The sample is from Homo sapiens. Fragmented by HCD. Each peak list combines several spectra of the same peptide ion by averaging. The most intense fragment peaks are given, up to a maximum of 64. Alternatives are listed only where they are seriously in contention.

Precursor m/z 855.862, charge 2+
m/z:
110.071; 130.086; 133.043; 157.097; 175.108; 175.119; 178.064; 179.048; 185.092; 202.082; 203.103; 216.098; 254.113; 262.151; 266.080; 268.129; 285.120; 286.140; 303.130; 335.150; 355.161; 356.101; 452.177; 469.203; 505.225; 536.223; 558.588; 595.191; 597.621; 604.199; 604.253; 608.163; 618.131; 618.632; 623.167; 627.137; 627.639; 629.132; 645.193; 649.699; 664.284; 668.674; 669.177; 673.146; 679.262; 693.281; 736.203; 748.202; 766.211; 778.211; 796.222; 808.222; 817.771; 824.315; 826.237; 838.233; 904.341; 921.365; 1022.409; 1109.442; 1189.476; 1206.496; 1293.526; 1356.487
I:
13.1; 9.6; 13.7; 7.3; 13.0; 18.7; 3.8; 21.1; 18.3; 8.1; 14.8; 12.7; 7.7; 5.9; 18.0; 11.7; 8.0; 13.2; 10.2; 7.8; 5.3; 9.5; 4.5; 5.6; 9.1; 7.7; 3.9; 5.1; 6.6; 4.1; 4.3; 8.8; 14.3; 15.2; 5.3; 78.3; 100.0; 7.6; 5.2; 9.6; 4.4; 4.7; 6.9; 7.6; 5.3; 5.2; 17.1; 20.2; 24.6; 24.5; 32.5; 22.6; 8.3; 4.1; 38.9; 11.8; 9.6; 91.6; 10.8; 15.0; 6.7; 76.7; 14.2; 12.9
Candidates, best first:
* TTTNSPSTPC(+57.02)QNC(+57.02)SR (99%)
Chemical formula: C64H107N23O28S2
Calculated monoisotopic mass: 1709.7097 Da
Protein's organism: Homo sapiens
Order not shown by the fragments: T3-N4, N12-C13
Matched peaks:
imm. C(cam)	133.043
a2	175.108
y1	175.119
b2-H2O	185.092
b2	203.103
y2	262.151
TNS-H2O internal	285.120
b3-H2O	286.140
TNS internal	303.130
y7-H2O^2	452.177
b5	505.225
y4	536.223
y5	664.284
y6	824.315
y7-NH3	904.341
y7	921.365
y8	1022.409
y9	1109.442
y10-NH3	1189.476
y10	1206.496
y11	1293.526